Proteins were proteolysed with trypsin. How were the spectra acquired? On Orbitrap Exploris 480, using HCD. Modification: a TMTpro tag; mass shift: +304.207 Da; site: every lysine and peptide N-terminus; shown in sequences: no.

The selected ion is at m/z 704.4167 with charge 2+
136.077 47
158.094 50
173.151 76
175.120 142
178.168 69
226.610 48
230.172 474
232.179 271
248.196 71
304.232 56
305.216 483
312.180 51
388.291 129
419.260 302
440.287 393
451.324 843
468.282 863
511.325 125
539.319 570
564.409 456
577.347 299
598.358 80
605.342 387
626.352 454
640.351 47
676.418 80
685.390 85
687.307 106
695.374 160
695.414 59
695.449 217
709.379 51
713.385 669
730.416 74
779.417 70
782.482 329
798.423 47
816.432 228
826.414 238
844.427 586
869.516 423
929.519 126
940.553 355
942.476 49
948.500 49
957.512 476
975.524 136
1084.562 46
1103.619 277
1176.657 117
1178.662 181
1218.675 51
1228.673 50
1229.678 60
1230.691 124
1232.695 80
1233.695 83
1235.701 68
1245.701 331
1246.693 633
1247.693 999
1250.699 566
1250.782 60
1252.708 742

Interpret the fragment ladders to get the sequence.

The precursor at m/z 704.4167, charge 2+, has a neutral mass of 1406.819 Da.

Beginning at water plus a proton (19.018), read the y ions from the C-terminus:
y1 451.324: +432.306 = K(+304.21)
y2 564.409: +113.085 = L/I
y3 695.449: +131.040 = M
y4 782.482: +87.033 = S
y5 869.516: +87.034 = S
y6 940.553: +71.037 = A
What remains between the final y ion and the whole peptide (MH+)? 467.27 = Y with the terminal +304.21

The b ladder begins at 1.007 (a proton) and is read from the N-terminus:
b1 468.282: +467.275 = Y with the terminal +304.21
b2 539.319: +71.037 = A
b3 626.352: +87.033 = S
b4 713.385: +87.033 = S
b5 844.427: +131.042 = M
b6 957.512: +113.085 = L/I
Delta (MH+ - H2O - last b): 432.30 = K(+304.21)

matched_peptide = YASSMLK; calculated_mass = 1406.809 Da. Telling L from I takes more than these masses.

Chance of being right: 0.99
Annotation: 136.077 -> immonium Y, 305.216 -> intact tag, 440.287 -> a(1), 451.324 -> y(1), 468.282 -> b(1), 511.325 -> a(2), 539.319 -> b(2), 564.409 -> y(2), 598.358 -> a(3), 626.352 -> b(3), 685.390 -> a(4), 695.374 -> b(4)-18, 695.414 -> parent-18^2, 695.449 -> y(3), 713.385 -> b(4), 782.482 -> y(4), 816.432 -> a(5), 826.414 -> b(5)-18, 844.427 -> b(5), 869.516 -> y(5), 929.519 -> a(6), 940.553 -> y(6), 957.512 -> b(6)